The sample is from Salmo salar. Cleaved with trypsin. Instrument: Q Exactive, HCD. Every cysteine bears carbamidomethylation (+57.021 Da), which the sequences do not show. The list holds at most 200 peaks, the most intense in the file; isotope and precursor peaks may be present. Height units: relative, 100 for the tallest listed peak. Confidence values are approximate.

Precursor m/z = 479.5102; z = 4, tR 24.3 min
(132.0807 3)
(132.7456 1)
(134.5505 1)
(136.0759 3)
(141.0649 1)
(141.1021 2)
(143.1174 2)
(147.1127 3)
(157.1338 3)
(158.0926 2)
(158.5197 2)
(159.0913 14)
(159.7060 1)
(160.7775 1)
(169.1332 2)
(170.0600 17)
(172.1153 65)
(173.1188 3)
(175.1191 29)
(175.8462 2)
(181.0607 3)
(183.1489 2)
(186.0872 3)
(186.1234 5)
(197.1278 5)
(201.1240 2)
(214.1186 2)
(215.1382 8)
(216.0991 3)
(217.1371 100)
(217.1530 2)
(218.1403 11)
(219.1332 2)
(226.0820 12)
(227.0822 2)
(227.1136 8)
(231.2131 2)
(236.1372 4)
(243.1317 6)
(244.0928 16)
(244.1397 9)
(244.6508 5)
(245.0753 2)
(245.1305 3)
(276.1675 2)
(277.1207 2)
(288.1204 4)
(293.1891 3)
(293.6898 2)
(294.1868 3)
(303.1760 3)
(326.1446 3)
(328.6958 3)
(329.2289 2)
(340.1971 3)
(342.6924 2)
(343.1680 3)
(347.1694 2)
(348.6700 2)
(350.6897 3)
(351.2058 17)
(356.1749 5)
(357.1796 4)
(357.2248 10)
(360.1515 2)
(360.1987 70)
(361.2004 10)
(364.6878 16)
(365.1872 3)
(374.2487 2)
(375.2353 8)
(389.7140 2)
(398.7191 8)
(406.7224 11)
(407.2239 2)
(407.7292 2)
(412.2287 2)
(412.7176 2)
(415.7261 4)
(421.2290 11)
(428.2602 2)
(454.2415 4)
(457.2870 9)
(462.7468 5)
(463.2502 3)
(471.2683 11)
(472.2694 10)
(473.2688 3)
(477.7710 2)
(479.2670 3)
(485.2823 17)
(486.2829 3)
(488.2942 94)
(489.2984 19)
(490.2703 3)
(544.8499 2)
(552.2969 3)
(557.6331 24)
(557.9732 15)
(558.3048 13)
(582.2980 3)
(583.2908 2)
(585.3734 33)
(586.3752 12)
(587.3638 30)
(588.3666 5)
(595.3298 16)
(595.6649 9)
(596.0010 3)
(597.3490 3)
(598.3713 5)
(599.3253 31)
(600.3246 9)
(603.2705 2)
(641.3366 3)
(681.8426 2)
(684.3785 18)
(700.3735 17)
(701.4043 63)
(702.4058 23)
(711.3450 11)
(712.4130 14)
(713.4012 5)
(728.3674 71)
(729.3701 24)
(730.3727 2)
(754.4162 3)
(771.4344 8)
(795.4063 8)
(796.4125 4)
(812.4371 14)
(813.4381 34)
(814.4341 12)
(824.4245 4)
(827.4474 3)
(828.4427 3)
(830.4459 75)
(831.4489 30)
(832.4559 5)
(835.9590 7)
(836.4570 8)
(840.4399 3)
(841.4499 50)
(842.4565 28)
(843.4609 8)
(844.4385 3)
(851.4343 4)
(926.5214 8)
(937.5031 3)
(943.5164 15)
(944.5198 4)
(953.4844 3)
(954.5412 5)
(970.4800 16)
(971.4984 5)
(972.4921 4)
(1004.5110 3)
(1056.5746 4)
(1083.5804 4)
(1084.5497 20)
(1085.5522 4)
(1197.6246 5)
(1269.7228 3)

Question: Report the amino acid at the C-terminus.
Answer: Arginine, R.

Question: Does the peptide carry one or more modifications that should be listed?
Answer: No modifications to list.

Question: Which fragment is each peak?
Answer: 175.1191 y1 +R, 303.1760 y2 +Q, 360.1987 y3 +G, 488.2942 y4 +K, 244.6508 y4^2, 587.3638 y5 +V, 294.1868 y5^2, 701.4043 y6 +N, 351.2058 y6^2, 830.4459 y7 +E, 415.7261 y7^2, 943.5164 y8 +I, 835.9590 y14^2, 557.6331 y14^3, 595.3298 y15^3 +I, 245.1305 b2 +MI, 158.0926 y1-NH3, 343.1680 y3-NH3, 471.2683 y4-NH3, 236.1372 y4-NH3^2, 684.3785 y6-NH3, 342.6924 y6-NH3^2, 812.4371 y7-H2O, 406.7224 y7-H2O^2, 827.4474 y14-NH3^2, 217.1371 a2, 186.0872 int(GQ), 186.1234 int(KG), 201.1240 int(IS), 214.1186 int(NV), 215.1382 int(EI-CO), 216.0991 int(NE-CO), 226.0820 int(NE-H2O), 243.1317 int(EI), 244.0928 int(NE), 244.1397 int(SR), 357.2248 int(ISR), 485.2823 int(SRLQ), 218.1403 a2 isotope, 361.2004 y3 isotope, 407.2239 y7-H2O^2 isotope, 407.7292 y7-H2O^2 2nd isotope, 486.2829 int(SRLQ) isotope, 489.2984 y4 isotope, 588.3666 y5 isotope, 595.6649 y15^3 isotope, 596.0010 y15^3 2nd isotope, 702.4058 y6 isotope, 831.4489 y7 isotope, 832.4559 y7 2nd isotope, 836.4570 y14^2 isotope, 944.5198 y8 isotope

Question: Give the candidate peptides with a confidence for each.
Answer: MISRLQNEIENVKGQR [confident, 99%]

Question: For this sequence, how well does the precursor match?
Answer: The mass error is +0.6 ppm, as the calculated m/z is 479.5099.

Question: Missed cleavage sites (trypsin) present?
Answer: The count is 2, after R4 and K13.

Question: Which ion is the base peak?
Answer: The peak at m/z 217.1371 is assigned to a2, which represents the first 2 residues (MI), charge 1+, minus CO.